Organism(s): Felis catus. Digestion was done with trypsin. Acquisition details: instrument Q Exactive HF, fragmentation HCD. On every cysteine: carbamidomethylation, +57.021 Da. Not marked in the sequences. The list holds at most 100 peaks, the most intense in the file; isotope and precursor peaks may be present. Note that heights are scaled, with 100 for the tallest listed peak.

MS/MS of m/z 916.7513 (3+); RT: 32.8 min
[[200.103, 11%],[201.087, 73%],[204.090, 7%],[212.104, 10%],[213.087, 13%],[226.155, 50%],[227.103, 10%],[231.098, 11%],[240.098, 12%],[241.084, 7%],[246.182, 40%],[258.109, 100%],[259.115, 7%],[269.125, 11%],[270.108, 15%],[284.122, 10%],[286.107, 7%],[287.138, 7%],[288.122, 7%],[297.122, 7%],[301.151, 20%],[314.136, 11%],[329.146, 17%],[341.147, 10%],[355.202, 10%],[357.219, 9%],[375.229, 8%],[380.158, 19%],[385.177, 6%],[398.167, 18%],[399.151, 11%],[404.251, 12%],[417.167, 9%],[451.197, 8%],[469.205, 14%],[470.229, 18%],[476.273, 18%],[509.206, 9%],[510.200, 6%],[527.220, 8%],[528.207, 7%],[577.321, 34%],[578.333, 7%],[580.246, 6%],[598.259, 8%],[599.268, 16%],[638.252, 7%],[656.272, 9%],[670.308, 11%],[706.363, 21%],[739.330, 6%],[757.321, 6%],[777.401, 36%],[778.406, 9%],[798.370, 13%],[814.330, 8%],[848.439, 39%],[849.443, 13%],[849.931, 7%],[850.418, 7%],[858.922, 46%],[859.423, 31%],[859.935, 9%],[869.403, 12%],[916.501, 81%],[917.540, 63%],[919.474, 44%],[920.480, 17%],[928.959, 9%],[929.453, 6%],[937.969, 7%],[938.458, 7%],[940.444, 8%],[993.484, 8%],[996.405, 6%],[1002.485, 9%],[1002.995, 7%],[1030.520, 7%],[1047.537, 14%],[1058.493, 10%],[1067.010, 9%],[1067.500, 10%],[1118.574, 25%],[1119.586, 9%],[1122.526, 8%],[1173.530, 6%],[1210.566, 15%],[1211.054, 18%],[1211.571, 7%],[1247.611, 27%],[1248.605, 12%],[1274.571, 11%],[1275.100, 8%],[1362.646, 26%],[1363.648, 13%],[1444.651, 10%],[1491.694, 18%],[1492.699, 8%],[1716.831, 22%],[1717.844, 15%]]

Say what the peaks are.
200.103 → int AQ
201.087 → b2
213.087 → int TE-H2O
226.155 → int PK
231.098 → int TE
240.098 → b3-H2O
246.182 → y2
258.109 → b3
259.115 → b3 isotope
270.108 → int GTE-H2O
287.138 → int GAGT
288.122 → int GTE
301.151 → a4
329.146 → b4
355.202 → int PKE
357.219 → y3-H2O
375.229 → y3
385.177 → int EGTP
469.205 → b6-H2O
470.229 → int PKEN[Deamidated]
476.273 → y4
577.321 → y5
598.259 → b7-H2O
599.268 → int PKEN[Deamidated]E
670.308 → int PKEN[Deamidated]EA
706.363 → y6
777.401 → y7
778.406 → y7 isotope
848.439 → y8
849.443 → y8 isotope
849.931 → y16-H2O 2+
850.418 → y16-NH3 2+
858.922 → y16 2+
859.423 → y16 2+ isotope
919.474 → y9
920.480 → y9 isotope
928.959 → y18-H2O 2+
929.453 → y18-H2O 2+ isotope
937.969 → y18 2+
993.484 → y19-H2O 2+
1002.485 → y19 2+
1002.995 → y19 2+ isotope
1030.520 → y10-NH3
1047.537 → y10
1058.493 → y20-NH3 2+
1067.010 → y20 2+
1118.574 → y11
1119.586 → y11 isotope
1122.526 → y21-H2O 2+
1173.530 → y22-NH3 2+
1210.566 → y23 2+
1247.611 → y12
1248.605 → y12 isotope
1274.571 → y25 2+
1362.646 → y13
1363.648 → y13 isotope
1491.694 → y14
1492.699 → y14 isotope
1716.831 → y16
1717.844 → y16 isotope

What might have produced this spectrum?
* AEGAGTEEEGTPKEN[Deamidated]EAQAAAETTEVK	99%